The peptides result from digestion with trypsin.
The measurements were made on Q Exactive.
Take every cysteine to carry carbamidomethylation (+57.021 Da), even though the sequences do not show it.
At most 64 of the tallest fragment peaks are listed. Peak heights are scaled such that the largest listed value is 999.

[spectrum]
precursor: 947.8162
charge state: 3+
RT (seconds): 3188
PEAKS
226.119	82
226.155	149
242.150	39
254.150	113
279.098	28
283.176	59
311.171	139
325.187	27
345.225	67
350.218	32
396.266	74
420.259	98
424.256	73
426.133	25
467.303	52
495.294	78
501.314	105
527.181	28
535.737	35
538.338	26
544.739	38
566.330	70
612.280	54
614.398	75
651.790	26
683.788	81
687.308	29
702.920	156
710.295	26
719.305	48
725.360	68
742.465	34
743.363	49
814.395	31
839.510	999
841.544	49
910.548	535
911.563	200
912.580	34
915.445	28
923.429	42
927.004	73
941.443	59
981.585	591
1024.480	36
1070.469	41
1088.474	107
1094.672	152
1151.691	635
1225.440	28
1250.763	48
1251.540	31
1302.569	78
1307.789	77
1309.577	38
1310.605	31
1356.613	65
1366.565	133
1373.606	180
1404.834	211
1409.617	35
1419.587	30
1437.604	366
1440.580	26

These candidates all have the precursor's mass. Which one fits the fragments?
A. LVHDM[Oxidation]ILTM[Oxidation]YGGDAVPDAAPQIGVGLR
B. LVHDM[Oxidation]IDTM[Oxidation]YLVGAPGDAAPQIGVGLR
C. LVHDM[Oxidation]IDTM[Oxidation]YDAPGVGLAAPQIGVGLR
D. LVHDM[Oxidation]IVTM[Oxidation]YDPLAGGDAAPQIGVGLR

Answer: C
Compare the matched b and y ions: 11 for A, 15 for B, 24 for C and 11 for D.

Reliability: 0.99
Interpreted peaks:
  226.119 int. PQ
  242.150 int. QI
  254.150 int. PGV
  279.098 int. YD
  311.171 int. PGVG
  325.187 int. APGV
  345.225 y3
  350.218 b3
  420.259 y8++
  424.256 int. PGVGL
  426.133 int. M[Oxidation]YD
  495.294 int. PQIGV
  501.314 y5
  527.181 int. DTM[Oxidation]Y
  535.737 b9-H2O++
  544.739 b9++
  612.280 b5
  614.398 y6
  683.788 b11++
  702.920 y15++
  710.295 b12-H2O++
  719.305 b12++
  725.360 b6
  839.510 y8
  910.548 y9
  923.429 b8-H2O
  941.443 b8
  981.585 y10
  1024.480 b9-CH4SO
  1070.469 b9-H2O
  1088.474 b9
  1094.672 y11
  1151.691 y12
  1250.763 y13
  1251.540 b10
  1302.569 b11-CH4SO
  1307.789 y14
  1366.565 b11
  1373.606 b12-CH4SO
  1404.834 y15
  1409.617 a12
  1419.587 b12-H2O
  1437.604 b12